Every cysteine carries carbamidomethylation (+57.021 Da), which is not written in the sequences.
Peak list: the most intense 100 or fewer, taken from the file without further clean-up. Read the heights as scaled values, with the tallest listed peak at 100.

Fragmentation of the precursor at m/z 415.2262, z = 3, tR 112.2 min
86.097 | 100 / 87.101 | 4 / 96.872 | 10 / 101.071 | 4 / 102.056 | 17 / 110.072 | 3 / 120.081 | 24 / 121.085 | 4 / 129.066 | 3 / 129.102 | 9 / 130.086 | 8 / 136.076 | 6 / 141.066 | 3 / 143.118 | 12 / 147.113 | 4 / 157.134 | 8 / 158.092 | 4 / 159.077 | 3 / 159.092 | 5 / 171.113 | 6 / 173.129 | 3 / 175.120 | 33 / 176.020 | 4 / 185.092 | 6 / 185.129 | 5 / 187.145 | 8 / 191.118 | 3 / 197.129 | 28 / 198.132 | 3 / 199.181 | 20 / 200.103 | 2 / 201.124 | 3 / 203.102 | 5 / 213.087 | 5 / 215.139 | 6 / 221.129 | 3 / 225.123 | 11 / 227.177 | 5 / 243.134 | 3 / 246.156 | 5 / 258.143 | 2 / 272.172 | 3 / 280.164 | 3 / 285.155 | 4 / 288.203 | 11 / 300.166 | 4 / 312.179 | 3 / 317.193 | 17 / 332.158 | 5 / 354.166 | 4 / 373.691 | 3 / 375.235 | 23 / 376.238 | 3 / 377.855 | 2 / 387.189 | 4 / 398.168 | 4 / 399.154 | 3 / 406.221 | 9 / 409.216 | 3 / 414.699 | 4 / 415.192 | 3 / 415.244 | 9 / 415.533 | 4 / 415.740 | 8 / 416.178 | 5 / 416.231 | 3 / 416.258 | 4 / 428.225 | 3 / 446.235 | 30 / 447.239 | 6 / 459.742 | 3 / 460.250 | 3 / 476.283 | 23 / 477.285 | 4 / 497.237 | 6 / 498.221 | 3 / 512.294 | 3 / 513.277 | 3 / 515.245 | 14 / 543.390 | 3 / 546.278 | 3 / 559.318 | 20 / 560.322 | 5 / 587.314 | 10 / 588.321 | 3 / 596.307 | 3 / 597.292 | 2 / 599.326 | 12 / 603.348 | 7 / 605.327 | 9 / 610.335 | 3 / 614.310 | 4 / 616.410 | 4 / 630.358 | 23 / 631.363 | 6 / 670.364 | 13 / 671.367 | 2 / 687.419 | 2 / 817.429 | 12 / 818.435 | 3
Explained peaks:
| m/z | ion |
|---|---|
| 175.120 | y1+ |
| 246.156 | y2+ |
| 317.193 | y3+ |
| 446.235 | y4+ |
| 559.318 | y5+ |
| 280.164 | y5++ |
| 630.358 | y6+ |
| 200.103 | b2+ |
| 515.245 | b5+ |
| 614.310 | b6+ |
| 158.092 | y1-NH3+ |
| 300.166 | y3-NH3+ |
| 428.225 | y4-H2O+ |
| 398.168 | b4-H2O+ |
| 399.154 | b4-NH3+ |
| 497.237 | b5-H2O+ |
| 498.221 | b5-NH3+ |
| 596.307 | b6-H2O+ |
| 597.292 | b6-NH3+ |
| 101.071 | a1+ |
| 387.189 | int ASEV |
| 86.097 | immonium L/I |
| 102.056 | immonium E |
| 87.101 | immonium L/I isotope |
| 447.239 | y4+ isotope |
| 560.322 | y5+ isotope |
| 631.363 | y6+ isotope |
Potential peptides:
#1 QASEVVALEAAR (99%)
Theoretical neutral mass: 1242.6568 Da; Error: -0.0 ppm; Backbone bonds with an ion: 8 of 11; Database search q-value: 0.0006; Order taken from the database: Q1-A2, S3-V5

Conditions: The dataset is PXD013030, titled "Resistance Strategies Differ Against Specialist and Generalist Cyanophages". Sample details: organism: Synechococcus; treatment: cyanophage infection. Protease used: trypsin. For these measurements the instrument was Q Exactive and fragmentation was done by HCD.